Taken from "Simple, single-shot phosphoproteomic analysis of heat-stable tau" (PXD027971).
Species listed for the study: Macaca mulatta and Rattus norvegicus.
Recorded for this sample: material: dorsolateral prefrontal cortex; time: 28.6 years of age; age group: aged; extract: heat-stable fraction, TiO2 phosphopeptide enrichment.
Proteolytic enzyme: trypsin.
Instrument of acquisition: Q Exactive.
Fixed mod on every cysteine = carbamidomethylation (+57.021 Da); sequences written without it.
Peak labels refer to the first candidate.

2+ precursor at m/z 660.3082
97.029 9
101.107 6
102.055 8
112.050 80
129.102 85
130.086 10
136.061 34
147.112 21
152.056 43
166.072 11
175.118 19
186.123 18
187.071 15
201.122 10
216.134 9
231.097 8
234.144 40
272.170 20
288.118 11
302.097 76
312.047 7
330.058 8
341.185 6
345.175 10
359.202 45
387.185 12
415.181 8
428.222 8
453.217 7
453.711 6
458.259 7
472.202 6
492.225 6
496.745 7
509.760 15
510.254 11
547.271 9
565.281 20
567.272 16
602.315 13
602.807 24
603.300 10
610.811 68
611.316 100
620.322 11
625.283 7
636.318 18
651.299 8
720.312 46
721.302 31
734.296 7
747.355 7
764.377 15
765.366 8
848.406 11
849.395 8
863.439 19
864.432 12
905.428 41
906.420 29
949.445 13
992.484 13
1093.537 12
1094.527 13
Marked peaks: {"147.112": "y1+ +K", "234.144": "y2+ +S", "492.225": "y4+ +EE", "720.312": "y7+ +GGN", "848.406": "y8+ +K", "905.428": "y9+ +G", "453.217": "y9++", "509.760": "y10++ +L", "567.272": "y11++ +D", "187.071": "b2+ +AD", "302.097": "b3+ +D", "415.181": "b4+ +L", "472.202": "b5+ +G", "129.102": "y1-H2O+", "130.086": "y1-NH3+", "216.134": "y2-H2O+", "345.175": "y3-H2O+", "387.185": "a4+", "651.299": "p-H2O++", "101.107": "imm. K", "102.055": "imm. E"}
Interpretation: ADDLGKGGNEESK
Posterior probability: 99%
Close rivals: none
Mods: none
Chemical formula: C52H86N16O24
Monoisotopic mass: 1318.6001 Da
Explained intensity: 35%
Bonds covered: 8 of 12
Measured neutral mass: 1318.602 Da
Order taken from the database: A1-D2, G7-N9